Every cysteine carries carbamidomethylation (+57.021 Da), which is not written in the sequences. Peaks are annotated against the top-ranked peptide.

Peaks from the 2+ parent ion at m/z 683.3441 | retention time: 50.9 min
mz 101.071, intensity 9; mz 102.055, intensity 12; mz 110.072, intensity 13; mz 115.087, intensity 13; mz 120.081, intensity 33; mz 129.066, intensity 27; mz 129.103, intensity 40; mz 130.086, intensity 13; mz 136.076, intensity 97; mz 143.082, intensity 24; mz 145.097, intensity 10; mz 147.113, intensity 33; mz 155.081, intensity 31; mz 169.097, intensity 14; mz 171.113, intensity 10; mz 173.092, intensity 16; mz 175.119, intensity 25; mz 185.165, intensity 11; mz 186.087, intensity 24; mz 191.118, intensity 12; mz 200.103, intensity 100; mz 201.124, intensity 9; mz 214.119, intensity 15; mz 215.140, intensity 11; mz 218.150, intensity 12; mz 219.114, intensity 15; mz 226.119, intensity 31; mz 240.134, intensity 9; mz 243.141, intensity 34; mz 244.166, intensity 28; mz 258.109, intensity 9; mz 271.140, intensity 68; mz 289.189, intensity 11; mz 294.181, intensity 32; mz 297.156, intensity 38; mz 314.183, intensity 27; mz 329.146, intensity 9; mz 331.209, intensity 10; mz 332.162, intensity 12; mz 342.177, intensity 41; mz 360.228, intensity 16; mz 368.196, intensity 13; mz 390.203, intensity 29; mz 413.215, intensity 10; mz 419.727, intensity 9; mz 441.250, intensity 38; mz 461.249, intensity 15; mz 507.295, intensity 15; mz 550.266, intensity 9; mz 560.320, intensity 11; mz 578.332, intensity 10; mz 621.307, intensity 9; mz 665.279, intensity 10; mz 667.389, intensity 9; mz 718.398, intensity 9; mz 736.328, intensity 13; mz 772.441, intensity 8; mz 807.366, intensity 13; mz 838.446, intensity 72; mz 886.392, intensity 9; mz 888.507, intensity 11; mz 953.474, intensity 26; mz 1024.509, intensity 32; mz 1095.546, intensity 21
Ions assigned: 147.113 -> y(1) +K, 218.150 -> y(2) +A, 289.189 -> y(3) +A, 360.228 -> y(4) +A, 507.295 -> y(5) +F, 578.332 -> y(6) +A, 838.446 -> y(8) +PY, 419.727 -> y(8)++, 953.474 -> y(9) +D, 1024.509 -> y(10) +A, 1095.546 -> y(11) +A, 129.066 -> b(2) +AG, 200.103 -> b(3) +A, 271.140 -> b(4) +A, 342.177 -> b(5) +A, 413.215 -> b(6) +A, 129.103 -> y(1)-H2O, 130.086 -> y(1)-NH3, 201.124 -> y(2)-NH3, 101.071 -> a(2), 314.183 -> a(5), 115.087 -> internal-AA-CO, 143.082 -> internal-AA, 191.118 -> internal-AF-CO, 214.119 -> internal-AAA, 219.114 -> internal-AF, 258.109 -> internal-AAD, 329.146 -> internal-AAAD, 332.162 -> internal-PYA, 550.266 -> internal-PYAFA, 621.307 -> internal-PYAFAA, 120.081 -> imm. F, 136.076 -> imm. Y
Call: AGAAAADPYAFAAAK
Confidence: confident
PTMs: none | Theoretical neutral mass: 1364.6725 Da | Error: +0.9 ppm | Bond coverage: 12 of 14 | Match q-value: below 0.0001 | Taxon: Ectocarpus siliculosus | Order not shown by the fragments: A1-G2, P8-Y9

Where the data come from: Species sampled: Ectocarpus siliculosus. Sample conditions: strain: Ec32; material: histones from isolated nuclei; extract: acid-extracted histones, SDS-PAGE gel band, protease digest. The protease here was trypsin. Acquired on Q Exactive HF-X with HCD.